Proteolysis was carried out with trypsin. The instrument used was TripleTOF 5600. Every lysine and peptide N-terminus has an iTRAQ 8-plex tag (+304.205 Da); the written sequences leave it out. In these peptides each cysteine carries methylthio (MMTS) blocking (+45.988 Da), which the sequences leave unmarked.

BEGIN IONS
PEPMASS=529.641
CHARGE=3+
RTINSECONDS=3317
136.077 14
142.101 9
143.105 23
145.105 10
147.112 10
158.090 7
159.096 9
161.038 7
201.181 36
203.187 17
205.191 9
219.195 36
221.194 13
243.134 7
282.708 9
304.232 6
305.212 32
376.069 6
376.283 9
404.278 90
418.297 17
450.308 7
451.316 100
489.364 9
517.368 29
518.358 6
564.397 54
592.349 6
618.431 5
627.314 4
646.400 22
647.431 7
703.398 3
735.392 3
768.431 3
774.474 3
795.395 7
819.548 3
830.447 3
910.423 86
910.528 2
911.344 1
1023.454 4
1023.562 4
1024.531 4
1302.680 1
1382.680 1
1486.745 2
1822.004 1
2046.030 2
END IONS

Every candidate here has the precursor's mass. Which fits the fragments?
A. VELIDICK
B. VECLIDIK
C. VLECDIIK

Best fit: C

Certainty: 0.99
Fragment assignments:
- 451.32: y(1)+
- 564.40: y(2)+
- 282.71: y(2)++
- 404.28: b(1)+
- 517.37: b(2)+
- 646.40: b(3)+
- 795.40: b(4)+
- 910.42: b(5)+
- 376.28: a(1)+
- 489.36: a(2)+
- 243.13: internal LE
- 305.21: tag ion